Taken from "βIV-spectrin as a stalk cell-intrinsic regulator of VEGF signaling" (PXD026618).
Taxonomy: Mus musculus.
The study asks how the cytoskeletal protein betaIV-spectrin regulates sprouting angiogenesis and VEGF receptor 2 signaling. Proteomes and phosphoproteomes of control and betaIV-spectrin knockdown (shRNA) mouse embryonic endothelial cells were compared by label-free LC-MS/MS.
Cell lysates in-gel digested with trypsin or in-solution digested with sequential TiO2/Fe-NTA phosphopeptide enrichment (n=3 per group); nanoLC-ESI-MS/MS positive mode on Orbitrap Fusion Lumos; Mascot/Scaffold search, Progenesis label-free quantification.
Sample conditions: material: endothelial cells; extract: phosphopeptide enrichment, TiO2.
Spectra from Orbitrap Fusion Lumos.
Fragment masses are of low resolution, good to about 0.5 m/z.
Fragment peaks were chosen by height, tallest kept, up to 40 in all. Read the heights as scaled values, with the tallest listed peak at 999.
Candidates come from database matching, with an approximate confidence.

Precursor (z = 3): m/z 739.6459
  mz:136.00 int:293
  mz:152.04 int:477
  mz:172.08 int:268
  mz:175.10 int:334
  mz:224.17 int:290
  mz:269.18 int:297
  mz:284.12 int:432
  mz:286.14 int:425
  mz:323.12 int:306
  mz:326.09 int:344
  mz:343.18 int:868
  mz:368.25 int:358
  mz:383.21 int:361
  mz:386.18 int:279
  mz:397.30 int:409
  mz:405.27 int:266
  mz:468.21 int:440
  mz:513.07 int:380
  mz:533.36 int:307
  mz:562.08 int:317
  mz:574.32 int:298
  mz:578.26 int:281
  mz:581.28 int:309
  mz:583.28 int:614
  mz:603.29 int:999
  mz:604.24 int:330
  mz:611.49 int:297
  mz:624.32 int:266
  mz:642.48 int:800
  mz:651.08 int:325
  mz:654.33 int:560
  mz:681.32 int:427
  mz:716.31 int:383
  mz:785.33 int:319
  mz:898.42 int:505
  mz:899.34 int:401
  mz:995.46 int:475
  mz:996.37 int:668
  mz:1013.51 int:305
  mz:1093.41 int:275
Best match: unidentified
Neutral mass: 2215.916 Da